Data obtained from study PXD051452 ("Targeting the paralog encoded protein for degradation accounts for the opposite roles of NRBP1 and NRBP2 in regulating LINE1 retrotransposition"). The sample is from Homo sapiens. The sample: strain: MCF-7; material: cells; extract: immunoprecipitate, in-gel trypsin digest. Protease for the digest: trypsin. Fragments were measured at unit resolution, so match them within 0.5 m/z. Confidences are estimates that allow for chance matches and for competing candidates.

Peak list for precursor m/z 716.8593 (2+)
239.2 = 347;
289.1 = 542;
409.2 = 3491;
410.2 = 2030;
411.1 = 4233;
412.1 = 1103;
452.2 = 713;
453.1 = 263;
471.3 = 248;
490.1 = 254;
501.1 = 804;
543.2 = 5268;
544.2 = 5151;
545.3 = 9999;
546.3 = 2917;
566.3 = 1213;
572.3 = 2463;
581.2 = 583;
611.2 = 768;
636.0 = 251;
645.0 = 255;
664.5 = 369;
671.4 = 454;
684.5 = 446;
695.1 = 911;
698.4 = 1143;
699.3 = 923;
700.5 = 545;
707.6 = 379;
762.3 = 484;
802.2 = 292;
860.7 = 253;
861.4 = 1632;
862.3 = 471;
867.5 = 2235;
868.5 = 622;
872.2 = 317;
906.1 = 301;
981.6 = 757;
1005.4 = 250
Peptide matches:
* [Delta:H(2)C(2)]-DFYNPVVPEAQK (confidence 0.40)
Peak annotations:
- y5+, 572.3
- y8+, 867.5
- b7+, 861.4
- b4+, 566.3
- y9+, 981.6
- b3+, 452.2
- y8+ isotope, 868.5
- b2+, 289.1
- b6+, 762.3
- b7+ isotope, 862.3
- y6+, 671.4
- b3+ isotope, 453.1